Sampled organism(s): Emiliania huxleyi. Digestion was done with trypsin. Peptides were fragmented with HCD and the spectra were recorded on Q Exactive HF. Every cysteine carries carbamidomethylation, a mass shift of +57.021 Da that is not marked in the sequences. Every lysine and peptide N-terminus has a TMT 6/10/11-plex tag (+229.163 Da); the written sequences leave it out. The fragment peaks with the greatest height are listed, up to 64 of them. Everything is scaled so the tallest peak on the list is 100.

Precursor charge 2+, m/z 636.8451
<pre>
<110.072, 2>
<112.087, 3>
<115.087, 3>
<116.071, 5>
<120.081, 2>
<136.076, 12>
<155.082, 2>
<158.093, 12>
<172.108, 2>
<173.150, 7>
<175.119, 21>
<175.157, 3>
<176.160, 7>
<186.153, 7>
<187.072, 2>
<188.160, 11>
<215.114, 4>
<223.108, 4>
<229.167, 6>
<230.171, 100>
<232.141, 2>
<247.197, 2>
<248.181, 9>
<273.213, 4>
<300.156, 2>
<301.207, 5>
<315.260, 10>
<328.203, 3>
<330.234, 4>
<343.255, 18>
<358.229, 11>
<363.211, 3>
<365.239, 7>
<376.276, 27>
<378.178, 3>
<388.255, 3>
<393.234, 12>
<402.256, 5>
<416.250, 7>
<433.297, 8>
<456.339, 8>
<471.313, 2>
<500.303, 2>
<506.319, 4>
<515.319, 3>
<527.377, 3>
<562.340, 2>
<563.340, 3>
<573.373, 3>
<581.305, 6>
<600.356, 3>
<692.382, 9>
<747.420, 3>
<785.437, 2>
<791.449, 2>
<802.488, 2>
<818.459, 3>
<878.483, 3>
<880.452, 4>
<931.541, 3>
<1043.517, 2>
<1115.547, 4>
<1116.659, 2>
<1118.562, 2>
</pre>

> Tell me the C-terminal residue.
The residue is arginine (R).

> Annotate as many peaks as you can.
112.087  Imm-R-NH3
136.076  Imm-Y
158.093  y1-NH3
175.119  y1
215.114  y2-NH3
230.171  tag ion
232.141  y2
300.156  IGE internal
365.239  a1
378.178  y3-NH3
393.234  b1
506.319  b2
563.340  b3
581.305  y5
692.382  b4
791.449  b5
878.483  b6
880.452  y8

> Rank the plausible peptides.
{"YIGEVSYGR": "99%"}

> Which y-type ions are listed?
y1, y2, y5 and y8.